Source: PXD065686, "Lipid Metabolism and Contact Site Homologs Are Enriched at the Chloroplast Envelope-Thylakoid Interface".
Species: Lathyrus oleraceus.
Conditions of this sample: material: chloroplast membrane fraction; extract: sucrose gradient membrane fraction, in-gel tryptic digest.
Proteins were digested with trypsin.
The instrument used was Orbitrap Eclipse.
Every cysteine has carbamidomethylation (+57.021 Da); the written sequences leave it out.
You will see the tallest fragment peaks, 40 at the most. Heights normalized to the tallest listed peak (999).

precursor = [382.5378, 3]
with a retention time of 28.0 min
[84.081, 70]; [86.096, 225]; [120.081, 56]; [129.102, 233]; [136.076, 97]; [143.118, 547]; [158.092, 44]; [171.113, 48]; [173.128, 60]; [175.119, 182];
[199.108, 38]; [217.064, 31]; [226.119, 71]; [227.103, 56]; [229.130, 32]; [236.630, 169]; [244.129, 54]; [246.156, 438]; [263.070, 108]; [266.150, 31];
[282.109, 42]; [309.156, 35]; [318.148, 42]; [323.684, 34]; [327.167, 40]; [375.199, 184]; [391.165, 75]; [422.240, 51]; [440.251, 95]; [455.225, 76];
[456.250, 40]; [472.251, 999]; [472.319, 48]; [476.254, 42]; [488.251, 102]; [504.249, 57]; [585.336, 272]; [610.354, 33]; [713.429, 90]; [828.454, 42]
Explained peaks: 84.081 [Imm-K-NH3], 86.096 [Imm-L/I], 143.118 [a2], 158.092 [y1-NH3], 171.113 [b2], 175.119 [y1], 199.108 [internal PE-CO], 227.103 [internal PE], 229.130 [y2-NH3], 236.630 [y4++], 244.129 [internal DK], 246.156 [y2], 263.070 [internal M[Oxidation]D], 318.148 [b3], 375.199 [y3], 391.165 [internal M[Oxidation]DK], 455.225 [y4-NH3], 456.250 [y8-CH4SO++], 472.251 [y4], 488.251 [y8++], 504.249 [internal LM[Oxidation]DK], 585.336 [y5], 610.354 [b6-CH4SO], 713.429 [y6], 828.454 [y7]
What it could be:
#1 GLM[Oxidation]DKLPEAR [0.99]
Mods: oxidation on M3
Calculated monoisotopic mass: 1144.5910 Da
Precursor error: +0.5 ppm
Backbone bonds with an ion: 8 of 9
Residues whose order the peaks leave open: G1-L2